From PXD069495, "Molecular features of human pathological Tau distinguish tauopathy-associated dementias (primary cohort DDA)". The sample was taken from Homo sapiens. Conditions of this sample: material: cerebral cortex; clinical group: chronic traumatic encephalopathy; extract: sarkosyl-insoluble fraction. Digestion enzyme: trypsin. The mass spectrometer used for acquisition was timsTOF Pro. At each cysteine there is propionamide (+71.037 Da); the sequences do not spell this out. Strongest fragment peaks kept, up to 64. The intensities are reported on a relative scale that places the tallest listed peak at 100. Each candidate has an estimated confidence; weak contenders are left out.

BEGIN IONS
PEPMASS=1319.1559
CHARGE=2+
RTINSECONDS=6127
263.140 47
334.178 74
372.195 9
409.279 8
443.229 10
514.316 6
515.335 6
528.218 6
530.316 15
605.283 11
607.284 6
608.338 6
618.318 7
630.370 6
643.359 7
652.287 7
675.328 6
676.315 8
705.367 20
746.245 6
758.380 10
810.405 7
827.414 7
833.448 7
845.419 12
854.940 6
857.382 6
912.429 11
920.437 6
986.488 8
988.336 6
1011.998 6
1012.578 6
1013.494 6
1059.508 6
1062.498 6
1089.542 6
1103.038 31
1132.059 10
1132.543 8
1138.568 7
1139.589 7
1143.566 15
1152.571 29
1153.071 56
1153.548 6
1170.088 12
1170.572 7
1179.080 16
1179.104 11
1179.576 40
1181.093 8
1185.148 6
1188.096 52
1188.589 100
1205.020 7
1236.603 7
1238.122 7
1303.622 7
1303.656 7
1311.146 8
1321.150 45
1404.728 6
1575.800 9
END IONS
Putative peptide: VLTLSEDSPYETLHSFISNAVAPF (0.90)
Chemical formula: C121H181N27O39
Calculated monoisotopic mass: 2636.3010 Da
Matched intensity: 61%
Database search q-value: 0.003
Species: Homo sapiens
Residues the ladder does not order: V1-S5, P9-I17, N19-A20
Fragment matches: 1188.589 = b22++ isotope, 334.178 = y3+, 1153.071 = b21++ isotope, 1188.096 = b22++, 263.140 = y2+, 1179.576 = b22-NH3++, 1103.038 = b20++, 1152.571 = b21++, 705.367 = y7+, 1179.080 = b22-H2O++, 1143.566 = b21-H2O++, 845.419 = b8+, 758.380 = b7+, 409.279 = b4-H2O+, 827.414 = b8-H2O+, 643.359 = b6+, 1236.603 = b23++, 618.318 = y6+, 1153.548 = y21-H2O++, 514.316 = b5+, 1062.498 = y19++